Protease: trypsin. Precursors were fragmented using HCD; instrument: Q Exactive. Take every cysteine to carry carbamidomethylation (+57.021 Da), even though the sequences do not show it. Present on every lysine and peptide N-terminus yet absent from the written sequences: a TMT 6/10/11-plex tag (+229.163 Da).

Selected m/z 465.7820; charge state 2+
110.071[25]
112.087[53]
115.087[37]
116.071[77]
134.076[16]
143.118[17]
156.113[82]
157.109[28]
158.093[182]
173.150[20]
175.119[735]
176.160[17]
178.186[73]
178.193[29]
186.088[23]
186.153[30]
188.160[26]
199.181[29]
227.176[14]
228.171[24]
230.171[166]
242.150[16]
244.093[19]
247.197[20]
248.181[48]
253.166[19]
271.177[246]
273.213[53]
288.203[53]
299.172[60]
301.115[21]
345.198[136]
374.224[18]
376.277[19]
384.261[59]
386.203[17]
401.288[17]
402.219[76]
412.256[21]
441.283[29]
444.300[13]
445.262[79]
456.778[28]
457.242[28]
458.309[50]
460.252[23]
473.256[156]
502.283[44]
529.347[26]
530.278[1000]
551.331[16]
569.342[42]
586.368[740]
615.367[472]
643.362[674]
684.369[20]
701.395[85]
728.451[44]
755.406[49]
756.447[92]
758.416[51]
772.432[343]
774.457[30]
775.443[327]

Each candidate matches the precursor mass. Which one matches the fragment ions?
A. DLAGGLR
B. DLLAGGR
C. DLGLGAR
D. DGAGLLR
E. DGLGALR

D, that is, DGAGLLR.

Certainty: 0.99
Interpreted peaks: imm. R-NH3 at 112.087, y1-H2O at 157.109, y1-NH3 at 158.093, y1 at 175.119, internal GAG at 186.088, internal LL-CO at 199.181, internal LL at 227.176, intact tag at 230.171, internal AGL at 242.150, y2-NH3 at 271.177, y2 at 288.203, internal GAGL at 299.172, b1 at 345.198, a2 at 374.224, y3-NH3 at 384.261, y3 at 401.288, b2 at 402.219, y4-NH3 at 441.283, a3 at 445.262, p-H2O++ at 456.778, y4 at 458.309, b3 at 473.256, a4 at 502.283, y5 at 529.347, b4 at 530.278, y6-NH3 at 569.342, y6 at 586.368, a5 at 615.367, b5 at 643.362, a6 at 728.451, b6 at 756.447